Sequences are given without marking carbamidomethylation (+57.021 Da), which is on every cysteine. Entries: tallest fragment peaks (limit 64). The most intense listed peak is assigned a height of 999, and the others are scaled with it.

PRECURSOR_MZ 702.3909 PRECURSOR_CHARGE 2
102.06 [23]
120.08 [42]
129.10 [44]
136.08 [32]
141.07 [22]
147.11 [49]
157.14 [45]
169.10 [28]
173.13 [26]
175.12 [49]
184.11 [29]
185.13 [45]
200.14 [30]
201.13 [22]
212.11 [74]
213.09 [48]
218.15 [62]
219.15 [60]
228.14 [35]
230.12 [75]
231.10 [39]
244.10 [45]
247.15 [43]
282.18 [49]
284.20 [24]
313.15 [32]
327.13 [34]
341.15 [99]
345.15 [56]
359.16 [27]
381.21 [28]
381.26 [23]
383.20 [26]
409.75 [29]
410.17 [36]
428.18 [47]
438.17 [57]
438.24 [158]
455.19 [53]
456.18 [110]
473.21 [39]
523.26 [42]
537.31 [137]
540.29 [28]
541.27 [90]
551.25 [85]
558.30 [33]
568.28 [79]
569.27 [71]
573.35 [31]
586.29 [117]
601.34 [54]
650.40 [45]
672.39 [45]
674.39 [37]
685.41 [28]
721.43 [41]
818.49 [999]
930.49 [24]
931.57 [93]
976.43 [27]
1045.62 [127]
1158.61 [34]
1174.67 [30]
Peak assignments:
102.06: imm(E)
129.10: y1-18
136.08: imm(Y)
147.11: y1
157.14: AI-28 internal
169.10: PA internal
185.13: AI internal
200.14: y2-18
201.13: y2-17
212.11: b3-18
213.09: TE-18 internal
218.15: y2
228.14: NL internal
230.12: b3
231.10: TE internal
244.10: EN internal
282.18: LPA internal
284.20: AIV internal
327.13: TEN-18 internal
341.15: b4-18
345.15: TEN internal
359.16: b4
381.26: PAIV internal
409.75: y8(2+)
438.24: y4
455.19: b5-18
456.18: b5-17
473.21: b5
537.31: y5
568.28: b6-18
569.27: b6-17
586.29: b6
601.34: PAIVGY internal
650.40: y6
721.43: y7
818.49: y8
931.57: y9
1045.62: y10
1174.67: y11
Top candidate: AGTENLPAIVGYAK
Chance of being right: 99%
Also possible: nothing close
Formula: C63H102N16O20
Theoretical neutral mass: 1402.7456 Da
Mass error: +15.4 ppm
Intensity explained: 76%
Cleavages seen: 10 of 13
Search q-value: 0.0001
Neutral mass: 1402.767 Da

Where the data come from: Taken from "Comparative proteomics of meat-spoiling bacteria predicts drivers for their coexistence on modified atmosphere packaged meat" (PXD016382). Sample conditions: material: bacterial cells; medium: meat simulation medium; time: exponential growth phase. The peptides result from digestion with trypsin. Mass spectrometer Q Exactive HF-X, fragmentation HCD.